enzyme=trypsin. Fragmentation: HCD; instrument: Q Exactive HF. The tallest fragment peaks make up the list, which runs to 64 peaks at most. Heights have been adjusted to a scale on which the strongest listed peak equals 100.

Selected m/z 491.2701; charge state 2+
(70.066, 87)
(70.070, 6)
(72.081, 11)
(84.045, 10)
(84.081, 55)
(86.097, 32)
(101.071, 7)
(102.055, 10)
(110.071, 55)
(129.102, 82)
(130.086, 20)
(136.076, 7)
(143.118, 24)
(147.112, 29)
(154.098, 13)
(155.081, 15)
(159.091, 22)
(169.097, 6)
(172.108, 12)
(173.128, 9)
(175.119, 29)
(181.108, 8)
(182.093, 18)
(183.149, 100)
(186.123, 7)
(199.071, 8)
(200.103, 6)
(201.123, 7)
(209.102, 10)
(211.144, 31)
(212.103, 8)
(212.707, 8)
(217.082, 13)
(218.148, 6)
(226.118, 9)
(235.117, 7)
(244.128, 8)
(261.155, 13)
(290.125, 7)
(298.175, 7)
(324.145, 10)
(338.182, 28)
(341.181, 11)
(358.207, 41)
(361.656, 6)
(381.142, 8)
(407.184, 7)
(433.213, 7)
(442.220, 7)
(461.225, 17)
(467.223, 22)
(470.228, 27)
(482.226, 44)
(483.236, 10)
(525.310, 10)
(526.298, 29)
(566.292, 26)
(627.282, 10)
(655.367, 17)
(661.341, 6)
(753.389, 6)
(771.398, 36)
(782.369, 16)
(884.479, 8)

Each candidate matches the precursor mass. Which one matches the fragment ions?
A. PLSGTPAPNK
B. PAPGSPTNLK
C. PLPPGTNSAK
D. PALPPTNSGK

PLSGTPAPNK, choice A.

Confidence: firm
Marked peaks:
183.15: a2
70.07: imm. P
129.10: y1-H2O
84.08: imm. K-NH3
358.21: y3
771.40: y8
86.10: imm. L/I
211.14: b2
147.11: y1
526.30: y5
130.09: y1-NH3
261.16: y2
341.18: y3-NH3
244.13: y2-NH3
884.48: y9
298.18: b3
753.39: y8-H2O